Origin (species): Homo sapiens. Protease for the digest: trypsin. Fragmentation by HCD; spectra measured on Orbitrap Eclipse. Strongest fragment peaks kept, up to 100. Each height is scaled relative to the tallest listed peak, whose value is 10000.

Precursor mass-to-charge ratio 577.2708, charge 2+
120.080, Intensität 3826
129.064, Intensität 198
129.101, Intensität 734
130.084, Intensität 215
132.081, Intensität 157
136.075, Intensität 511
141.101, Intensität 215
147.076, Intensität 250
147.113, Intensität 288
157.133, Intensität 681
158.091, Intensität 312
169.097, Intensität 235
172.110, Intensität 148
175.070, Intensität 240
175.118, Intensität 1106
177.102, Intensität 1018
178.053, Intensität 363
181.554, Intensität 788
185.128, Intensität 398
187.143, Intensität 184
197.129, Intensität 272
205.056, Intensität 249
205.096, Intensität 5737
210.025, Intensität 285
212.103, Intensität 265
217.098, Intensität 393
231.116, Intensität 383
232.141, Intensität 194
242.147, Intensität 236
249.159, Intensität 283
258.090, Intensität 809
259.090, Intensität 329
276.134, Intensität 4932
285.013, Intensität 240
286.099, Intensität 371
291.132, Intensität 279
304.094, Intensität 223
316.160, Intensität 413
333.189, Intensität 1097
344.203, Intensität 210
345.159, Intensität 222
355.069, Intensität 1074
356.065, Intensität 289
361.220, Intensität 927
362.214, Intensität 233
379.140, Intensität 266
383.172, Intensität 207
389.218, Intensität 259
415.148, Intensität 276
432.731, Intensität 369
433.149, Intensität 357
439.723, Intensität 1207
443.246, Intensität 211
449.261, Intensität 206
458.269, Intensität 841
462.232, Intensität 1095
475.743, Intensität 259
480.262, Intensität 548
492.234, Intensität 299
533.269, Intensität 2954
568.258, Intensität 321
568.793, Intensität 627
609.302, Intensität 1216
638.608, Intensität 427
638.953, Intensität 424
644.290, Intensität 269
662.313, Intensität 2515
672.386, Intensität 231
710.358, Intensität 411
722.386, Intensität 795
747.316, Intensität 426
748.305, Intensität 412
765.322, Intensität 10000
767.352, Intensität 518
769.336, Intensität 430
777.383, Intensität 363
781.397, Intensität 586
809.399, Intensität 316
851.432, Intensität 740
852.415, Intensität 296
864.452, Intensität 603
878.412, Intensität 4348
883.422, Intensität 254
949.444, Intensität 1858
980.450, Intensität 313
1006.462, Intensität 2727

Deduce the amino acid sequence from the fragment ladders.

Since the precursor at m/z 577.2708 has charge 2+, its neutral mass is 1152.527 Da.

Beginning at water plus a proton (19.018), read the y ions from the C-terminus:
y1 175.118: +156.100 = R
y2 232.141: +57.023 = G
y3 333.189: +101.048 = T
y4 462.232: +129.043 = E
y5 533.269: +71.037 = A
y6 662.313: +129.044 = E
y7 765.322: +103.009 = C
y8 878.412: +113.090 = L/I
y9 949.444: +71.032 = A
y10 1006.462: +57.018 = G
Difference between MH+ and the last y ion: 147.07 = F

b series (read from the N-terminus; start 1.007, a proton):
b2 205.096: +204.089 = possibly F + G (order not shown)
b3 276.134: +71.038 = A
b4 389.218: +113.084 = L/I
b5 492.234: +103.016 = C

The spectrum matches FGALCEAETGR, whose calculated mass is 1152.523 Da. Caveat: nothing in these steps tells L from I.

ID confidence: confident
Annotated peaks: 765.32 [y7]; 205.10 [b2]; 276.13 [b3]; 878.41 [y8]; 120.08 [Imm-F]; 533.27 [y5]; 1006.46 [y10]; 662.31 [y6]; 949.44 [y9]; 175.12 [y1]; 333.19 [y3]; 462.23 [y4]; 177.10 [a2]; 157.13 [internal AL-CO]; 747.32 [y7-H2O]; 316.16 [y3-NH3]; 748.31 [y7-NH3]; 185.13 [internal AL]; 568.26 [p-H2O^2+]; 158.09 [y1-NH3]; 492.23 [b5]; 389.22 [b4]; 345.16 [internal GALC]; 232.14 [y2]